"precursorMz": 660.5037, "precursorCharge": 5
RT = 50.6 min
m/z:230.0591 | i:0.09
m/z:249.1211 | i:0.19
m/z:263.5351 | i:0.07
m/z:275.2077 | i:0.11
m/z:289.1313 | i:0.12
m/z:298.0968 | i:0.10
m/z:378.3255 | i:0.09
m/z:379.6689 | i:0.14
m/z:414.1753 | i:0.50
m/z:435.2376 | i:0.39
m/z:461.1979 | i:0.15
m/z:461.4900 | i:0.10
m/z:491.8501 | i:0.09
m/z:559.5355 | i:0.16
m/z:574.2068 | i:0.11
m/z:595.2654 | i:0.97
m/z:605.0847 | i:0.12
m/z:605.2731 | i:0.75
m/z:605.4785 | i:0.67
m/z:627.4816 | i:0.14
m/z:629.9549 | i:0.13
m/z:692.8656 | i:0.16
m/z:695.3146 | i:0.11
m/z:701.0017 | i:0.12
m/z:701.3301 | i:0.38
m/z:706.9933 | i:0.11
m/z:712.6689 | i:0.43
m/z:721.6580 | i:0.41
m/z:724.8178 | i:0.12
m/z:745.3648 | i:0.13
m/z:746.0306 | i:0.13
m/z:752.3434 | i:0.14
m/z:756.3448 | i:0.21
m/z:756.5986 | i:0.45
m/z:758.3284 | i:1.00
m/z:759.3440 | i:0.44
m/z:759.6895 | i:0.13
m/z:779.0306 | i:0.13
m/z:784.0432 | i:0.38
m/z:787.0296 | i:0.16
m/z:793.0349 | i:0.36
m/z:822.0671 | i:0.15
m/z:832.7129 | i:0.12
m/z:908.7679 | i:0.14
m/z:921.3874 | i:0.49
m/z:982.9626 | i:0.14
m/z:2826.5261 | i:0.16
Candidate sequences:
- FEHC(cam)NFNDVTTRLRENELTYYC(cam)C(cam)KK picked at isotope +1, 90%
Mods: carbamidomethylation on C4, carbamidomethylation on C22 and carbamidomethylation on C23
Calculated monoisotopic mass: 3296.4801 Da
Bonds covered: 10 of 24
Protein match: CD59 glycoprotein (CD59, P13987)
Location: 67-91
Taxon: Homo sapiens
Precursor neutral mass: 3297.482 Da (M+1 peak)
Residues whose order the peaks leave open: F1-H3, N5-D8, V9-E17
Labelled peaks: 249.1211 is a2+, 275.2077 is y2+, 289.1313 is int. C(cam)K, 298.0968 is int. HC(cam), 379.6689 is y5++, 414.1753 is b3+, 435.2376 is y3+, 461.1979 is y6++, 574.2068 is b4+, 595.2654 is y4+, 721.6580 is b17+++, 745.3648 is y17+++, 758.3284 is y5+, 759.3440 is b18+++, 793.0349 is b19+++, 908.7679 is y21+++, 921.3874 is y6+

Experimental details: Organism of origin: Homo sapiens. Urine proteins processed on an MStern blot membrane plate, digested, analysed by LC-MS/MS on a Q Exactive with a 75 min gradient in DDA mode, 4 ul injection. Experimental condition: material: urine; method: MStern blot, Q Exactive, 75 min gradient, DDA. Digestion of the proteins employed trypsin. Tandem mass spectra were obtained by HCD.